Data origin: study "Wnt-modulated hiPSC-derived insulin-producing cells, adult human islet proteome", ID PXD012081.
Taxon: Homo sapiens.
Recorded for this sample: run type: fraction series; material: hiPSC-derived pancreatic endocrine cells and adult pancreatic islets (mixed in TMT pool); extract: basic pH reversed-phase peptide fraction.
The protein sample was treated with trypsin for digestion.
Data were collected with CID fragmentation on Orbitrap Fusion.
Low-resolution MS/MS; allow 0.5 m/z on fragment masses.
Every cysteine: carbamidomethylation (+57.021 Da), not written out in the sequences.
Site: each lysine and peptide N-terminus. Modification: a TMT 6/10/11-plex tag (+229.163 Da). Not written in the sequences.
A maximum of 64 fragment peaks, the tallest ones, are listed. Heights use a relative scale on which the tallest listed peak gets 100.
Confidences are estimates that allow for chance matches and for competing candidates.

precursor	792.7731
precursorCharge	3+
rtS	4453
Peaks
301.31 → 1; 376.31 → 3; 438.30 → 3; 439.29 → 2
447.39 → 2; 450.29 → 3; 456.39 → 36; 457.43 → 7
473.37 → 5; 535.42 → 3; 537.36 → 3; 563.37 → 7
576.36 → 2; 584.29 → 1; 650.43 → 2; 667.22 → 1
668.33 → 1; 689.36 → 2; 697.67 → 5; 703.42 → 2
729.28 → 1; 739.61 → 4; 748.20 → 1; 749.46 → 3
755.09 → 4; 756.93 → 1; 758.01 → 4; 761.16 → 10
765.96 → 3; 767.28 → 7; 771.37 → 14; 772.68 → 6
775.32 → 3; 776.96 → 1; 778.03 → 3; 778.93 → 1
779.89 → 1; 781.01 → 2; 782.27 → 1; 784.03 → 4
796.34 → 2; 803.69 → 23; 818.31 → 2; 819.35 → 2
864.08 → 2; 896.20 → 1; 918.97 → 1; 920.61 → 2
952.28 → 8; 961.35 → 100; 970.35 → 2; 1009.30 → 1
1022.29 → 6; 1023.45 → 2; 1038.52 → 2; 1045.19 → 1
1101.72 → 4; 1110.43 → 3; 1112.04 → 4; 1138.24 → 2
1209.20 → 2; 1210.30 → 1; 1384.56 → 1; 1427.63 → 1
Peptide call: AHVIVMAATNRPN(+0.98)SIDPALR
How sure: 80%
Runners-up: AHVIVMAATN(+0.98)RPNSIDPALR (confidence 10%)
The doubt is over which residue is modified.
Source protein: Transitional endoplasmic reticulum ATPase (VCP, P55072); Position in protein: 339-358; Precursor neutral mass: 2375.297 Da
Interpreted peaks, taking the likeliest candidate: 961.35: b16 2+, 456.39: y4, 803.69: b13 2+, 771.37: y7, 457.43: y4 M+1, 697.67: b11 2+, 1101.72: b19 2+, 749.46: b5, 537.36: b3, 650.43: b4